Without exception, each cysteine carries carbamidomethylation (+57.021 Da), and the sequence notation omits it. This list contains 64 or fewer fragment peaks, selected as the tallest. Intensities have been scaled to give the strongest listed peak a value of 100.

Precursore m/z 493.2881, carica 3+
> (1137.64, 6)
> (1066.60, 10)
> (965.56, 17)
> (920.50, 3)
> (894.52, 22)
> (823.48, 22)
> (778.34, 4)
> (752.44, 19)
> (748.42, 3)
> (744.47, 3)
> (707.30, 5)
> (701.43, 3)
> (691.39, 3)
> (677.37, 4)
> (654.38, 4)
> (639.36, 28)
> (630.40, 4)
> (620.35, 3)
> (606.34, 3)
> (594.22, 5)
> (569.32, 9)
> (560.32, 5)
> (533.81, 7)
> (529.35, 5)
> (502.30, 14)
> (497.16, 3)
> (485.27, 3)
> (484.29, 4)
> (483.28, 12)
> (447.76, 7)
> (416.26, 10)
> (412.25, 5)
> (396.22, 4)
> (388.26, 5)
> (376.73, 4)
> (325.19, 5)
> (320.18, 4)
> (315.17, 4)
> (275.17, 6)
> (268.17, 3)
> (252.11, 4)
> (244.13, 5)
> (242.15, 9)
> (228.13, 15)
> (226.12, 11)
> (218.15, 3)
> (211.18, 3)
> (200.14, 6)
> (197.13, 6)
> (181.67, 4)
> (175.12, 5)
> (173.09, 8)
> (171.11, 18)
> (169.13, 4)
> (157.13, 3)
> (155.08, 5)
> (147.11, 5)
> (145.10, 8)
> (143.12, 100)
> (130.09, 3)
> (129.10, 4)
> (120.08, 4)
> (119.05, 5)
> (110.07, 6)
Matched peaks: y1 at 147.11, y2 at 218.15, y3 at 275.17, y4 at 388.26, y5 at 502.30, y6 at 639.36, y6++ at 320.18, y7 at 752.44, y7++ at 376.73, y8 at 823.48, y8++ at 412.25, y9 at 894.52, y9++ at 447.76, y10 at 965.56, y10++ at 483.28, y11 at 1066.60, y11++ at 533.81, y12 at 1137.64, y12++ at 569.32, y14++ at 654.38, b2 at 171.11, b3 at 228.13, y1-H2O at 129.10, y1-NH3 at 130.09, y5-NH3 at 485.27, y12-H2O++ at 560.32, a2 at 143.12, a3 at 200.14, int(AT-CO) at 145.10, int(AT-H2O) at 155.08, int(AT) at 173.09, int(ATA-H2O) at 226.12, int(GLA) at 242.15, int(ATA) at 244.13, int(HN) at 252.11, int(ATAA) at 315.17, imm. H at 110.07
Call: GIGLATAAALHNLGAK
Estimated confidence: 99%
Lower-ranked matches: none in contention
PTMs: none; Theoretical neutral mass: 1476.8413 Da; Precursor mass error: +0.8 ppm; Explained intensity: 79%; Bond coverage: 14 of 15; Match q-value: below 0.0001; Neutral mass: 1476.842 Da; Stretches of unproven order: G1-I2
Likely also present: DHEDPLAATIALGR, 3+, precursor 493.59. Ions: y1 at 175.12, y4 at 416.26, b4 at 497.16, y5 at 529.35, b5 at 594.22, y6 at 630.40, y7 at 701.43, b6 at 707.30, b7 at 778.34

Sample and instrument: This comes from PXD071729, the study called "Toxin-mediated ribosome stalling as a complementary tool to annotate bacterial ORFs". Biological source: Mycobacterium tuberculosis H37Rv. The proteins were cleaved with trypsin. The mass spectrometer was Orbitrap Eclipse.